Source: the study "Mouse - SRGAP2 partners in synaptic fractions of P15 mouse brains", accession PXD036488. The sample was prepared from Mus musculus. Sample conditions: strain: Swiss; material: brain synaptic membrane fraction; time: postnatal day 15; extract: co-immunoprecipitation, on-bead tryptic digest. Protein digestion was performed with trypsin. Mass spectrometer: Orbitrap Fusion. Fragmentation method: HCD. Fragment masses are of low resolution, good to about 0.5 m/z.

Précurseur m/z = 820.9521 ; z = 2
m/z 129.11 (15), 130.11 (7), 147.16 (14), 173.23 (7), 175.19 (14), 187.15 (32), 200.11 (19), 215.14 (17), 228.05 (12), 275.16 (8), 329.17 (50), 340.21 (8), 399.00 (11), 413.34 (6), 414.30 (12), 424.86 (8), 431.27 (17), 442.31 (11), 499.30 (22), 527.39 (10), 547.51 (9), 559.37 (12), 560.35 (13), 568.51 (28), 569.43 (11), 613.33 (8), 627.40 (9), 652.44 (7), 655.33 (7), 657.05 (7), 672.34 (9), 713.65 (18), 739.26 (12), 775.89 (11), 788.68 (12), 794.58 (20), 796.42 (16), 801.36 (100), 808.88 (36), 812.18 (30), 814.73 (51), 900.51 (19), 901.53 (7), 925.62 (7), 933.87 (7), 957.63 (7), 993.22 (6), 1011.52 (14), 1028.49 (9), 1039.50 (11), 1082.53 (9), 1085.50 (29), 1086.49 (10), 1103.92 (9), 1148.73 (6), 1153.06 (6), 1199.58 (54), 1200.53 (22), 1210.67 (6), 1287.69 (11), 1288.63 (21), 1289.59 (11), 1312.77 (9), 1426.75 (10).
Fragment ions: {"y(1)-H2O": 129.11, "y(1)": 147.16, "a(2)": 187.15, "b(2)": 215.14, "y(2)": 275.16, "b(3)": 329.17, "y(4)-H2O": 413.34, "a(4) or y(4)-NH3": 414.30, "y(4)": 431.27, "b(4)": 442.31, "b(6)": 613.33, "y(13) 2+": 657.05, "y(8)": 801.36, "precursor-H2O 2+": 812.18, "y(9)": 900.51, "y(9) isotope": 901.53, "y(10)-NH3": 1011.52, "y(10)": 1028.49, "y(11)": 1085.50, "y(11) isotope": 1086.49, "y(12)": 1199.58, "y(12) isotope": 1200.53, "b(12)": 1210.67, "y(13)": 1312.77, "y(14)": 1426.75}
Candidate peptides:
- TLNINGQVPTGDGVKK - 0.99
Mods: none; Elemental formula: C70H121N21O24; Theoretical neutral mass: 1639.8893 Da; Error: +0.2 ppm; Backbone bonds with an ion: 10 of 15; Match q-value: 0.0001; Stretches of unproven order: T1-L2, P9-D12, G13-V14